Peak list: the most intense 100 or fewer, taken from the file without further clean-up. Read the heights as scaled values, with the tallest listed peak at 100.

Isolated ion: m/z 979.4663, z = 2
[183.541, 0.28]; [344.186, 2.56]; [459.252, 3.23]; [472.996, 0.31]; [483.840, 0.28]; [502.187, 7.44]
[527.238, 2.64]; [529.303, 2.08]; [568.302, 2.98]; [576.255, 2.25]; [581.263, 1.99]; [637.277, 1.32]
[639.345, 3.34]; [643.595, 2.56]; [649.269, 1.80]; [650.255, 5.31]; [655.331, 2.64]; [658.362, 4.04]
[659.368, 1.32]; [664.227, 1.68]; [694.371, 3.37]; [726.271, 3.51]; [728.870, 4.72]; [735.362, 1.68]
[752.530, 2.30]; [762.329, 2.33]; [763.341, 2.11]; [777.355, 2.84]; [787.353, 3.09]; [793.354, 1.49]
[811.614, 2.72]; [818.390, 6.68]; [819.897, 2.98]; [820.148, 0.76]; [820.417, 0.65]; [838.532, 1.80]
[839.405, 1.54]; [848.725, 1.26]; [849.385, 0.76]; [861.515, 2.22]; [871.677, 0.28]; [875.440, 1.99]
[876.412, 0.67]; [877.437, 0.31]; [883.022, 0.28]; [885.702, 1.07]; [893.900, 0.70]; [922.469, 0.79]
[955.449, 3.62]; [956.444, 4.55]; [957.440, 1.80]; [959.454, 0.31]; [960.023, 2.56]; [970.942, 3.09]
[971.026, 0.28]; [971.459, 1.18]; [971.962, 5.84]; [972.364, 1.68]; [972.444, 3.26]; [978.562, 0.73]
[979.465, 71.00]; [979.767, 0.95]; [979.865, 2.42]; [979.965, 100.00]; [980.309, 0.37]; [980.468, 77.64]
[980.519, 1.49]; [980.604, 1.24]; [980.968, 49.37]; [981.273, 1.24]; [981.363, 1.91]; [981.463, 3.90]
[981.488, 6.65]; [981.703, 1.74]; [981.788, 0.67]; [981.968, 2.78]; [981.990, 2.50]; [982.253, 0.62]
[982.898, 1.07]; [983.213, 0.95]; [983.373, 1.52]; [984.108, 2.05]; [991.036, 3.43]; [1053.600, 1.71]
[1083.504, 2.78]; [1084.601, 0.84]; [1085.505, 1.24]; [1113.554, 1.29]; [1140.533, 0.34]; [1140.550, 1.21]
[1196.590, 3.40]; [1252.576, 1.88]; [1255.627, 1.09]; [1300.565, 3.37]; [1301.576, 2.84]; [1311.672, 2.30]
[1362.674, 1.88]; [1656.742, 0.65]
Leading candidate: GEEWFILQHC(cam)PTWVR (firm, 99%)
Modified residues: carbamidomethylation on C10
Chemical formula: C91H128N24O23S
Theoretical neutral mass: 1956.9305 Da
Mass error: -6.4 ppm
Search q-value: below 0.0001
Residues whose order the peaks leave open: G1-W4, P11-R15
Interpreted peaks: precursor(2+) M+1 (979.965) | precursor(2+) M+2 (980.468) | precursor(2+) (979.465) | precursor(2+) M+3 (980.968) | b4 (502.187) | y6 (818.390) | y11(2+) (728.870) | y5 (658.362) | y7 (955.449) | y9 (1196.590) | b10 (1300.565) | precursor-17(2+) (970.942) | b10 M+1 (1301.576) | y8 (1083.504) | y10(2+) (655.331) | b6 (762.329) | y5 M+1 (659.368) | b9 (1140.550) | y13-18(2+) (877.437)

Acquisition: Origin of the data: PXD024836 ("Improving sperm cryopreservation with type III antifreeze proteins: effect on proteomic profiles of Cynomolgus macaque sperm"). Proteins were subjected to digestion with trypsin. Spectra from timsTOF Pro.